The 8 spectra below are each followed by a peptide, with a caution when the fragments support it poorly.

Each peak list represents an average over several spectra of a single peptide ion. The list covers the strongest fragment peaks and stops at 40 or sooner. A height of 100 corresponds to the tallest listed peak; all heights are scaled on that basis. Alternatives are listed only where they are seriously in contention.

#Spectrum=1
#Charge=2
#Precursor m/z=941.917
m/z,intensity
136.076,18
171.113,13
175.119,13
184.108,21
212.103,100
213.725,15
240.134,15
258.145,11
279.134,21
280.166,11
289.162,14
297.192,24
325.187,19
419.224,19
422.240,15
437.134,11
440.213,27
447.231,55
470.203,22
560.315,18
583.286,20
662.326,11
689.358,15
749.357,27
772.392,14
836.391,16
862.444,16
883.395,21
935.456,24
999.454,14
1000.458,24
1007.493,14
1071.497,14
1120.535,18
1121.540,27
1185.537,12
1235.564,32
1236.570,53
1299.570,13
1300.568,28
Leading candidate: Q(pyro)FPNIDN(deam)AYM(ox)ELGTNR
Certainty: almost certain, 98%
Also possible: none close
Protein: Glutamine-binding periplasmic protein (glnH, P0AEQ3); Position in protein: 157-172
Fragment matches: y4 = 447.231, internal PNID = 440.213, y8-64 = 935.456, b4 = 470.203, b5 = 583.286, internal PNI = 325.187, y5 = 560.315, immonium Y = 136.076, y7 = 836.391, y6 = 689.358, y7-64 = 772.392, y2 = 289.162, y8 = 999.454, y1 = 175.119

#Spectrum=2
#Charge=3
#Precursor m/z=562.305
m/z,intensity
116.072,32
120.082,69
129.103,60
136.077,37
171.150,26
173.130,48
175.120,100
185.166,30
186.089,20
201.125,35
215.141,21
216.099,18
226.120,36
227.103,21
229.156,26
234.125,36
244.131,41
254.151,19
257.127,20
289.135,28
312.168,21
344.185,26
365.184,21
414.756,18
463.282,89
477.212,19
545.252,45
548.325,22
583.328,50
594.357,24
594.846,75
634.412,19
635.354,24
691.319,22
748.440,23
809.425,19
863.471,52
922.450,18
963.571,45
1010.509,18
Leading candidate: Q(pyro)AVTNPQN(deam)TLFAIKR
Certainty: highly likely, 85%
Also possible: none close
Protein: Chaperone protein DnaK (dnaK, P0A6Y8); Position in protein: 57-71
Fragment matches: y1 = 175.120, y10^2 = 594.846, immonium F = 120.082, y8 = 963.571, b4-18 = 365.184, a3 = 254.151, y5 = 634.412

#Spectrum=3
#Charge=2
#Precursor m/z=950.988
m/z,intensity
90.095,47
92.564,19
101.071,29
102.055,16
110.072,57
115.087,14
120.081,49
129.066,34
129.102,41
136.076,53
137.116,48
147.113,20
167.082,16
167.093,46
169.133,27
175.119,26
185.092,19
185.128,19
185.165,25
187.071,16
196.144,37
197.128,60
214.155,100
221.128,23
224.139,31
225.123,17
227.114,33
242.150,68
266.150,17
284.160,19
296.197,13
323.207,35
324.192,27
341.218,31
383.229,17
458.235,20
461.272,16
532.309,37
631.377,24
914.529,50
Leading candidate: QIVLN(deam)CGEEPSVVANTVK
Certainty: highly likely, 90%
Also possible: none close
Protein: Chaperonin GroEL (groEL, P0A6F5); Position in protein: 453-470
Fragment matches: a2 = 214.155, b2 = 242.150, y9 = 914.529, y1-18 = 129.102, y5 = 532.309, b3-18 = 323.207, b3 = 341.218, b2-18 = 224.139, a1 = 101.071, b3-17 = 324.192, y6 = 631.377, y1 = 147.113, internal PSV = 284.160, b2-17 = 225.123, internal PSVV = 383.229, internal PSV-18 = 266.150, immonium E = 102.055, y4 = 461.272

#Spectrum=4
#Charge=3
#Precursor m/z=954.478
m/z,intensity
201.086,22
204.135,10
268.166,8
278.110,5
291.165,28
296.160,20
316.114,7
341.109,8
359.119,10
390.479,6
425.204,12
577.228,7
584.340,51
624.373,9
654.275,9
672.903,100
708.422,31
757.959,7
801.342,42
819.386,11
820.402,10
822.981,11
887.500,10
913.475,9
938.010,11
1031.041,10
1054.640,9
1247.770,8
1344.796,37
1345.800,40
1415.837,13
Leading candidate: Q(pyro)LAEDN(deam)FGETEEVAPPTLRPVPPVSGK
Certainty: highly likely, 90%
Also possible: none close
Protein: PEP-dependent dihydroxyacetone kinase, phosphoryl donor subunit DhaM (dhaM, P37349); Position in protein: 233-259
Fragment matches: y13^2 = 672.903, y6 = 584.340, y13 M+1 = 1345.800, y13 = 1344.796, y14^2 = 708.422, y3 = 291.165, internal AE = 201.086, b3 = 296.160, y14 = 1415.837, b4 = 425.204, y2 = 204.135, y12^2 = 624.373, a3 = 268.166, y15^2 = 757.959, internal AED = 316.114

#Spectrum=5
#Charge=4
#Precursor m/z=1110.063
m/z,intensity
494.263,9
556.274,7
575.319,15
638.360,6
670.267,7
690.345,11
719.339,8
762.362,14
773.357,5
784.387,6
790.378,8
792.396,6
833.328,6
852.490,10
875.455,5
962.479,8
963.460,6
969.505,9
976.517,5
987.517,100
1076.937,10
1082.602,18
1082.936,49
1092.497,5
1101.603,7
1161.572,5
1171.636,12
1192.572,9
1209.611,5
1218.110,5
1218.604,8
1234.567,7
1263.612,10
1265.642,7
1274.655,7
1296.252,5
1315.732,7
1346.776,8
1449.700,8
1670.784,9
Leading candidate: QVSGDEAYLEAAPLAELHAPAGMILPVTSGNYAIPVTN(deam)GSGAVGK
Certainty: about even, 60%
Also possible: none close
Fragment matches: y11 = 987.517, y12-18 = 1082.602, y7 = 575.319, y13 = 1171.636, y8 = 690.345, y11-18 = 969.505, y11^2 = 494.263, b24^2 M+1 = 1218.604, b7-17 = 670.267, b25^2 = 1274.655, internal PVTSGN = 556.274, b12 = 1234.567, b25-18^2 = 1265.642, b8-17 = 833.328, b9 = 963.460, b24-17^2 = 1209.611, b10 = 1092.497, b24^2 = 1218.110, b23^2 = 1161.572

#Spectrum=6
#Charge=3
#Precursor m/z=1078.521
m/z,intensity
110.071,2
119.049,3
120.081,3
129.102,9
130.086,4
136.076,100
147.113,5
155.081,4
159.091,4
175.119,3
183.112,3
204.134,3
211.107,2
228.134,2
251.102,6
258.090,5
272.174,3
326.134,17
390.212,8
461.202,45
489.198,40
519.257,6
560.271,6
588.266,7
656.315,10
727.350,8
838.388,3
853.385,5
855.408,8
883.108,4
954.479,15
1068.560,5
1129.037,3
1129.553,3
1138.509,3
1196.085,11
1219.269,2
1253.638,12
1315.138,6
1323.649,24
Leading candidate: Q(pyro)VDYVPGTPC(cam)KPDQQNGIWIVQAHEWGK
Certainty: almost certain, 99%
Also possible: none close
Protein: Protein UshA (ushA, P07024); Position in protein: 266-293
Fragment matches: immonium Y = 136.076, a4 = 461.202, b4 = 489.198, y23^2 = 1323.649, b3 = 326.134, y8 = 954.479, y10 = 1253.638, y20^2 = 1196.085, y5 = 656.315, y1-18 = 129.102, y6 = 727.350, y7 = 855.408, y3 = 390.212, b5 = 588.266, y4 = 519.257, a5 = 560.271, y23-17^2 = 1315.138, internal PC(cam) = 258.090, y1 = 147.113, y1-17 = 130.086, immonium W = 159.091, internal PG = 155.081, y7-17 = 838.388, y2 = 204.134, a2 = 183.112, b2 = 211.107, immonium H = 110.071, internal VQ = 228.134

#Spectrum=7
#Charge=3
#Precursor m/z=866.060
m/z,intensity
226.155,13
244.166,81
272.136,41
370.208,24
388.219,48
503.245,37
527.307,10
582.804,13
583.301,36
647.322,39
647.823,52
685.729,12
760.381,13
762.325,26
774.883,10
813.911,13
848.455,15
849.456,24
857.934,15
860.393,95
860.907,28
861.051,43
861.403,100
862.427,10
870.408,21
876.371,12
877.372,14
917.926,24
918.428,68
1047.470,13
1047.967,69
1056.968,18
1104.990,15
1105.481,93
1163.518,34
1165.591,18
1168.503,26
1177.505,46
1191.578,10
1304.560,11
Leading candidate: RDVRPPAGWEEPGASN(deam)NSGDN(deam)GSPK
Certainty: more likely than not, 80%
Also possible: RDVRPPAGWEEPGASNN(deam)SGDN(deam)GSPK [less likely, 10%]
The fragments leave the site open.
Protein: ATP-dependent zinc metalloprotease FtsH (ftsH, P0AAI3); Position in protein: 596-620
Fragment matches for the first candidate: p-17^3 = 860.393, y2 = 244.166, b11^2 M+1 = 647.823, y4 = 388.219, b2 = 272.136, b11^2 = 647.322, y5 = 503.245, b16^2 = 860.907, b23-17^2 = 1168.503, y8 = 762.325, b17^2 = 917.926, b8 = 849.456, y4-18 = 370.208, b21^2 = 1104.990, b20^2 = 1047.470, y2-18 = 226.155, b10^2 = 582.804, y9 = 876.371, b4 = 527.307

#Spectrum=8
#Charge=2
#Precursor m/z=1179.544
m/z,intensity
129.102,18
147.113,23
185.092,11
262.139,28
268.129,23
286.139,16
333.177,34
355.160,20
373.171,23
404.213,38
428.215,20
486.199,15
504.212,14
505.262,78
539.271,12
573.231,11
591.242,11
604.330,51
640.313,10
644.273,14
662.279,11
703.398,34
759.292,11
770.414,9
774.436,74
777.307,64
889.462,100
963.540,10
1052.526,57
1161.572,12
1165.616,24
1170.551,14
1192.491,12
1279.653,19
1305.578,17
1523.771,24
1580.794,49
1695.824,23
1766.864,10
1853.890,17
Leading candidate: PSTSMSADGPFN(deam)LYN(deam)AVVTAADK
Certainty: almost certain, 99%
Also possible: none close
Protein: L-asparaginase 2 (ansB, P00805); Position in protein: 139-161
Fragment matches: y9 = 889.462, y5 = 505.262, y8 = 774.436, b8 = 777.307, y10 = 1052.526, y6 = 604.330, y4 = 404.213, y7 = 703.398, y3 = 333.177, y2 = 262.139, y11 = 1165.616, y1 = 147.113, b3-18 = 268.129, b4 = 373.171, b4-18 = 355.160, y1-18 = 129.102, b3 = 286.139, b5-18 = 486.199, b5 = 504.212, b7-18 = 644.273, b6 = 591.242, b8-18 = 759.292, b7 = 662.279, b2 = 185.092, b6-18 = 573.231

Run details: Species sampled: Escherichia coli. Spectra were acquired by HCD fragmentation.